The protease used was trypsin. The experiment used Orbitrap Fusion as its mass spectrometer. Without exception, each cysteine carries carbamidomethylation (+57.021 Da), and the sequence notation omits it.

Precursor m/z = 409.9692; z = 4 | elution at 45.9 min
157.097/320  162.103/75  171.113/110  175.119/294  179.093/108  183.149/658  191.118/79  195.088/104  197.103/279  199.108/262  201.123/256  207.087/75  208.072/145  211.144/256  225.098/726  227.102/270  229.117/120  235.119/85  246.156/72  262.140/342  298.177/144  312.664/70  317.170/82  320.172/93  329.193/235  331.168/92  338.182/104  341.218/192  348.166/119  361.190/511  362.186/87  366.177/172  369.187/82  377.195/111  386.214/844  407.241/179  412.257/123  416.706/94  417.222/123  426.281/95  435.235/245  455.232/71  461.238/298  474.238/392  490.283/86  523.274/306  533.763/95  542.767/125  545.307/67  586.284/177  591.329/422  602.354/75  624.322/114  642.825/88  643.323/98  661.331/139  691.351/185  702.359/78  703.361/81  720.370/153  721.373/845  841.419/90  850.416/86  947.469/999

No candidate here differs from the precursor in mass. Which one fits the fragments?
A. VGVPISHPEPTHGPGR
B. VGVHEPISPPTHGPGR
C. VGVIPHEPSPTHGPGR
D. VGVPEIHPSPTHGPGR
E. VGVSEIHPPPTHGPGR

VGVPISHPEPTHGPGR (A).

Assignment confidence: 0.99
Peaks accounted for: 947.469 is y9, 721.373 is y7, 386.214 is y4, 225.098 is int SH, 183.149 is int PI-CO, 361.190 is y7++, 474.238 is y9++, 262.140 is y5++, 157.097 is b2, 523.274 is y5, 461.238 is y13+++, 175.119 is y1, 197.103 is int SH-CO, 227.102 is int PE, 199.108 is int PT, 201.123 is int IS, 211.144 is int PI, 435.235 is int PISH, 329.193 is y3, 691.351 is y13++, 586.284 is y11++, 298.177 is int PIS, 661.331 is int PISHPE, 542.767 is y10++, 624.322 is y6, 171.113 is int PT-CO, 338.182 is int ISH, 195.088 is int HG, 643.323 is y12++ 13C, 533.763 is y10-H2O++, 416.706 is y8-H2O++, 320.172 is int ISH-H2O, 642.825 is y12++, 850.416 is y8, 235.119 is int HP, 369.187 is y4-NH3, 703.361 is b14++, 207.087 is int SH-H2O, 312.664 is y6++